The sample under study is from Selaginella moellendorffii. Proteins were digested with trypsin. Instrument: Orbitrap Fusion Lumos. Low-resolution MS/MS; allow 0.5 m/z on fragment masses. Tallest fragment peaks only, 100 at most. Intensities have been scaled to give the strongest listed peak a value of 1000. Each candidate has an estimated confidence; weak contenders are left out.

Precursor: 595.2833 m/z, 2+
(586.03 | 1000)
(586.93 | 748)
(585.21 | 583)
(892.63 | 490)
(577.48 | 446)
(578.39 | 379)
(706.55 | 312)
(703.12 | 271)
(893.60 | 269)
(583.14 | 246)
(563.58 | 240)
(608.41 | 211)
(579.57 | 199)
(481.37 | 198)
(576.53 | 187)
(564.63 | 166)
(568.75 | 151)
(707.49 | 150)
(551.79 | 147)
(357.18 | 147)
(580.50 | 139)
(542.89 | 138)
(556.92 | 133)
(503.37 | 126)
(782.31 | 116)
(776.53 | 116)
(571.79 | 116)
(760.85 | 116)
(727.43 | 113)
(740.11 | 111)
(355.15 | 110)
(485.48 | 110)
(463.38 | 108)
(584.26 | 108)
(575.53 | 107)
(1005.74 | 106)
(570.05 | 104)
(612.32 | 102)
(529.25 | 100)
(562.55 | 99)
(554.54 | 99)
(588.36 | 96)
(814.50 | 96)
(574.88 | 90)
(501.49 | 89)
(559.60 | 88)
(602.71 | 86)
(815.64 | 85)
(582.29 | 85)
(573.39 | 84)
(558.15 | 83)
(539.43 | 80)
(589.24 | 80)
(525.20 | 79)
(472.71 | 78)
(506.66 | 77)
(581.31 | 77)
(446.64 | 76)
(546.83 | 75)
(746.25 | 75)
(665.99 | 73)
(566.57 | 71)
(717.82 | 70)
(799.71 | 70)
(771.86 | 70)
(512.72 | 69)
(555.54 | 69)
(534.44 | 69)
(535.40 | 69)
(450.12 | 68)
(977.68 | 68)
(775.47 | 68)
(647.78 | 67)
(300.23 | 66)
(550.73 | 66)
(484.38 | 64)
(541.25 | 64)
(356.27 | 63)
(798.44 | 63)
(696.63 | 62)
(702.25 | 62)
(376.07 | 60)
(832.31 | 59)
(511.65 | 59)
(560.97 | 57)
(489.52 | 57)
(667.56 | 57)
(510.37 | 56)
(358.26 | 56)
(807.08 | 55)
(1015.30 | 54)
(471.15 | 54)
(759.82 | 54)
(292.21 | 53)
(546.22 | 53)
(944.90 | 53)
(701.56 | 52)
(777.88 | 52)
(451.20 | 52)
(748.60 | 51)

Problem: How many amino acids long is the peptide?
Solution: Residue count: 10.

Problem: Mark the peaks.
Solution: {"463.38": "y4", "484.38": "b4", "578.39": "y5", "586.03": "parent-H2O++", "612.32": "b5", "706.55": "y6", "707.49": "y6 isotope", "727.43": "b6", "814.50": "b7", "892.63": "y7", "893.60": "y7 isotope", "1005.74": "y8"}

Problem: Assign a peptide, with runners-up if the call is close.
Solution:
1. SPIWQDSNSR (prob. 0.99)